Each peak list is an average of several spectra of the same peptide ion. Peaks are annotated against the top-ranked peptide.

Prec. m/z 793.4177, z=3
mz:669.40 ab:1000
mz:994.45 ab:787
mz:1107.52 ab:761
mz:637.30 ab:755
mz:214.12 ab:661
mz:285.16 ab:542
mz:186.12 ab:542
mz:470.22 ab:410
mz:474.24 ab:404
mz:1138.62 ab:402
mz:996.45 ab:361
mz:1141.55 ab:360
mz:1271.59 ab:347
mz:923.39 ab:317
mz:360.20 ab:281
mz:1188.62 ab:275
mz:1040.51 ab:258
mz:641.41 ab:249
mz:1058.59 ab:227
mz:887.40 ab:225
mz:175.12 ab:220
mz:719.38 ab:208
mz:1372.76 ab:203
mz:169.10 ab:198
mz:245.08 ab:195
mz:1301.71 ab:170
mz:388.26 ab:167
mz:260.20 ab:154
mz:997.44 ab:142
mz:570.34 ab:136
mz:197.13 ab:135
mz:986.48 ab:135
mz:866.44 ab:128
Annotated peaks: y2 = 260.20, y3 = 388.26, int(PGLSD) = 470.22, b5 = 570.34, a6 = 641.41, b6 = 669.40, y6 = 719.38, y7 = 866.44, y9 = 1040.51, b11 = 1138.62, y10 = 1141.55
Sequence: RLVNSVPGLSDVTSSFAMEQIK
P(correct): 0.90
Other possibilities: none in contention
Mods: none
Calculated mass: 2377.2311 Da
Explained intensity: 31%
Cleavages seen: 9 of 21
Protein match: DNA-binding transcriptional activator DecR (decR, P0ACJ5)
Order not fixed by the main ion series: R1-S5, P7-D11, A17-E19, I21-K22

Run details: Derived from Escherichia coli. Method used for fragmentation: HCD.